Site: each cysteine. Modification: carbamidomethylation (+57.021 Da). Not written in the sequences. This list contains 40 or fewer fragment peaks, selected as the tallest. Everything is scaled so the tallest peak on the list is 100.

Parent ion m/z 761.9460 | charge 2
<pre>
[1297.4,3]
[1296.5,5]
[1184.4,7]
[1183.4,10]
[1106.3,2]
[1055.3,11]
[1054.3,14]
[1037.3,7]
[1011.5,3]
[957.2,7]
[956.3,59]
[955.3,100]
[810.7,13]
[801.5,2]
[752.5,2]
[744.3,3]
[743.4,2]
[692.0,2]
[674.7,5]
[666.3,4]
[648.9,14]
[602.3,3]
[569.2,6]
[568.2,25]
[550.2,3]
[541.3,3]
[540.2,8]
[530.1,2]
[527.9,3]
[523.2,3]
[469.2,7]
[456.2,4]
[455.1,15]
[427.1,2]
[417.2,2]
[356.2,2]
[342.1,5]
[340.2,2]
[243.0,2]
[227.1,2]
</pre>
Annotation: [(417.2, "y3"), (530.1, "y4"), (955.3, "y8"), (1054.3, "y9"), (527.9, "y9++"), (1183.4, "y10"), (1296.5, "y11"), (648.9, "y11++"), (227.1, "b2"), (340.2, "b3"), (568.2, "b5"), (1106.3, "b10"), (1037.3, "y9-NH3"), (550.2, "b5-H2O"), (540.2, "a5"), (569.2, "b5 isotope"), (956.3, "y8 isotope"), (1055.3, "y9 isotope"), (1184.4, "y10 isotope"), (1297.4, "y11 isotope")]
Likeliest peptide: ILLEVPDNVLIER, probability 99%
Mods: none | Chemical formula: C69H119N17O21 | Precursor error: +0.5 ppm | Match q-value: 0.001 | Source protein: adenylate kinase (KP509_22G056000, A0A8T2S7E9) | Location: 189-201 | Organism: Ceratopteris richardii | Measured neutral mass: 1521.877 Da | Order taken from the database: P6-V9, I11-R13

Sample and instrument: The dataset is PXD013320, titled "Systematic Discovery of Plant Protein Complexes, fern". Organism(s): Ceratopteris richardii. Recorded for this sample: run type: fraction series; material: frond extract; extract: native extract, size exclusion chromatography. The peptides result from digestion with trypsin. Mass spectrometer used: Orbitrap Fusion. Fragment masses are of low resolution, good to about 0.5 m/z.